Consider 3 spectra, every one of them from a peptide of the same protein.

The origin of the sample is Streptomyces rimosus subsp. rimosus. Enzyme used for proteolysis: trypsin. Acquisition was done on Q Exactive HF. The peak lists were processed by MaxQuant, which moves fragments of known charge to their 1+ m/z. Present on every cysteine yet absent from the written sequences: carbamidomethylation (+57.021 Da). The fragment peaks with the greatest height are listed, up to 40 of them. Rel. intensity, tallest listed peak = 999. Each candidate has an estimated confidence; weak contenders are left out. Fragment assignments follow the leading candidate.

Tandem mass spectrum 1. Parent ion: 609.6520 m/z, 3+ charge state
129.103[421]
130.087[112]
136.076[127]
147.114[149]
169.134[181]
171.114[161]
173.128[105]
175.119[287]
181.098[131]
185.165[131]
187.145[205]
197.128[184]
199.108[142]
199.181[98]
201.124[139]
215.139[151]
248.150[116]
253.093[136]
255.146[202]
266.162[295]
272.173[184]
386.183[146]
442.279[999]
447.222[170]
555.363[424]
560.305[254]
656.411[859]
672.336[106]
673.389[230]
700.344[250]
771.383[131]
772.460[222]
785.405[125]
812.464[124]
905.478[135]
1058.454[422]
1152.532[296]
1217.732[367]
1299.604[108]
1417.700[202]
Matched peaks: 171.114 -> internal VA; 175.119 -> y1; 187.145 -> internal IT-CO; 197.128 -> internal IT-H2O; 215.139 -> internal IT; 255.146 -> y2-NH3; 272.173 -> y2; 386.183 -> b3; 442.279 -> y4; 555.363 -> y5; 656.411 -> y6; 700.344 -> b7; 771.383 -> b8; 1058.454 -> b11
Interpretation: TFHTGGVAGDDITLGLPR [near certain]

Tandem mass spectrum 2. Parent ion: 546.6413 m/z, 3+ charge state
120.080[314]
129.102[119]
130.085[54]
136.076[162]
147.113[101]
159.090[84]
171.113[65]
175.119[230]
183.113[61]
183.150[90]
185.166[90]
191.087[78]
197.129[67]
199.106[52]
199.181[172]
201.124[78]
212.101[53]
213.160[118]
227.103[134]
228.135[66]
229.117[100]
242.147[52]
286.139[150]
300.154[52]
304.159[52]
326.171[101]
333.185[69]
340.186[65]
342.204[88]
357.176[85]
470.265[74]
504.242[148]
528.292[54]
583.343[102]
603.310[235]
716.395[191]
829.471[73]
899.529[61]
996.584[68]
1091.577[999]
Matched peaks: 129.102 -> y1-H2O; 130.085 -> y1-NH3; 147.113 -> y1; 199.181 -> a2; 286.139 -> internal DLG; 340.186 -> internal PEI; 342.204 -> b3; 357.176 -> internal DLGA; 504.242 -> y4; 528.292 -> y9²⁺; 583.343 -> b6; 603.310 -> y5; 716.395 -> y6; 829.471 -> y7
Interpretation: LLDLGAPEIIVNNEK [near certain]

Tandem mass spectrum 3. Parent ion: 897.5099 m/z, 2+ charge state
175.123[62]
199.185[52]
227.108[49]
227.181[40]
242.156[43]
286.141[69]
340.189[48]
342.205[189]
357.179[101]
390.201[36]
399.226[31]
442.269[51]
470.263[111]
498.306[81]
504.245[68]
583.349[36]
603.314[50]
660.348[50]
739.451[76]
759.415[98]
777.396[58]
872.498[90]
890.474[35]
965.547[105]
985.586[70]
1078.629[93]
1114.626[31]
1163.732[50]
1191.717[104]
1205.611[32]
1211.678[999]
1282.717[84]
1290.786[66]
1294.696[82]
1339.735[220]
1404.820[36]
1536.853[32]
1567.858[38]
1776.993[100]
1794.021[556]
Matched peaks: 175.123 -> y1; 199.185 -> a2; 227.181 -> b2; 286.141 -> internal DLG; 340.189 -> internal PEI; 342.205 -> b3; 357.179 -> internal DLGA; 399.226 -> internal LDLG; 583.349 -> b6; 660.348 -> y5; 759.415 -> y6; 872.498 -> y7; 985.586 -> y8; 1114.626 -> y9; 1211.678 -> y10; 1282.717 -> y11; 1339.735 -> y12; 1567.858 -> y14; 1794.021 -> parent
Interpretation: LLDLGAPEIIVNNEKR [near certain]

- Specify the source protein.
  DNA-directed RNA polymerase subunit beta' (rpoC, A0ABY3Z3N9).

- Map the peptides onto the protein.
  LLDLGAPEIIVNNEK (357-371), LLDLGAPEIIVNNEKR (357-372), TFHTGGVAGDDITLGLPR (1008-1025).

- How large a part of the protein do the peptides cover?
  Coverage: 34 of 1299 residues, 3%.